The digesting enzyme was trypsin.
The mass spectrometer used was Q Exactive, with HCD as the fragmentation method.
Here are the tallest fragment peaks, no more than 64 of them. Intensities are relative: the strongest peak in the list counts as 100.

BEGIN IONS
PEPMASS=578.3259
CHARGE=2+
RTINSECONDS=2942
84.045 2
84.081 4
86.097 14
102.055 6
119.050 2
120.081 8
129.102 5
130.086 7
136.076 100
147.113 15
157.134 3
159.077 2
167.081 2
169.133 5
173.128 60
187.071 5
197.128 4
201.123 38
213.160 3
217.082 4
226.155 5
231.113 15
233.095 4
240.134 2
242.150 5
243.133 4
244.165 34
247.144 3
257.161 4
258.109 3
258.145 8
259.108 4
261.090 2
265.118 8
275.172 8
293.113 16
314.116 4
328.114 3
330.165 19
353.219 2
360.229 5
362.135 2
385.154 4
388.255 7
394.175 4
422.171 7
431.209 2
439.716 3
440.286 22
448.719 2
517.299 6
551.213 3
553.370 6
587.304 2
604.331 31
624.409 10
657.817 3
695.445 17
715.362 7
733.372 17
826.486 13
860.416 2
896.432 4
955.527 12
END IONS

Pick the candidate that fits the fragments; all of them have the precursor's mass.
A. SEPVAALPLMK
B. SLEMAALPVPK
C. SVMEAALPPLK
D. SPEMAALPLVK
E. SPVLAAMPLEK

Choice B, SLEMAALPVPK. Count the b and y ions that match: 2 for A, 10 for B, 1 for C, 1 for D and 1 for E.

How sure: very strong, 99%
Peaks accounted for:
m/z 84.045: E-H2O immonium
m/z 84.081: K-NH3 immonium
m/z 86.097: L/I immonium
m/z 102.055: E immonium
m/z 129.102: y1-H2O
m/z 130.086: y1-NH3
m/z 147.113: y1
m/z 169.133: int. PV-CO
m/z 173.128: a2
m/z 197.128: int. PV
m/z 201.123: b2
m/z 226.155: y2-H2O
m/z 233.095: int. EM-CO
m/z 243.133: int. LE
m/z 244.165: y2
m/z 261.090: int. EM
m/z 330.165: b3
m/z 353.219: int. AALP
m/z 440.286: y4
m/z 553.370: y5
m/z 624.409: y6
m/z 695.445: y7
m/z 826.486: y8
m/z 955.527: y9